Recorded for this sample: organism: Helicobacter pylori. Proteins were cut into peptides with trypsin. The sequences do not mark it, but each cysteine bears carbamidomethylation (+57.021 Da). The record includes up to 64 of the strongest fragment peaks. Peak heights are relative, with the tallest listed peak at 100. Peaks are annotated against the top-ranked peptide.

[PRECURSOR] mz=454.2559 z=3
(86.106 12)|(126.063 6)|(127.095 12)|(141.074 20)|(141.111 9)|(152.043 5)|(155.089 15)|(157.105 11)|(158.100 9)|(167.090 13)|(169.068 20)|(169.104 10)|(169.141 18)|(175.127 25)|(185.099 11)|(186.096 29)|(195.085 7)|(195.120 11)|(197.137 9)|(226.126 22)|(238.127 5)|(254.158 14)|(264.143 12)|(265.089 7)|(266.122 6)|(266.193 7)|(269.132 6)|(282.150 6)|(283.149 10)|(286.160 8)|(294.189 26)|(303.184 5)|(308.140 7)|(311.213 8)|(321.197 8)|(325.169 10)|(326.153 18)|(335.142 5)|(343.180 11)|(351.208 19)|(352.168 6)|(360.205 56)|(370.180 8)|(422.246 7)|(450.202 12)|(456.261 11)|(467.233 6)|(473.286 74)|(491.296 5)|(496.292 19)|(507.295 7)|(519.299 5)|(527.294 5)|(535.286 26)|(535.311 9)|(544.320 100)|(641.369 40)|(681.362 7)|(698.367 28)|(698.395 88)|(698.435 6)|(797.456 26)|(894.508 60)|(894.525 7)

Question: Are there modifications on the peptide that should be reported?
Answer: None to report.

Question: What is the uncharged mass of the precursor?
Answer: 1359.746 Da [(m/z − 1.00728) × 3].

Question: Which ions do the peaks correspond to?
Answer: b4-H2O 352.168 | y3 360.205 | b5-NH3 450.202 | y4-NH3 456.261 | b5 467.233 | y4 473.286 | y10^2 496.292 | y5-NH3 527.294 | int. PSPPVG 535.286 | y5 544.320 | y6 641.369 | y7-NH3 681.362 | y7 698.395 | y8 797.456 | y9 894.508

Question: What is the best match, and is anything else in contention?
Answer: ANPSPPVGPALGQR (99%)

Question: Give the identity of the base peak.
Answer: The peak at m/z 544.320 belongs to y5, i.e. the last 5 residues (ALGQR), charge 1+.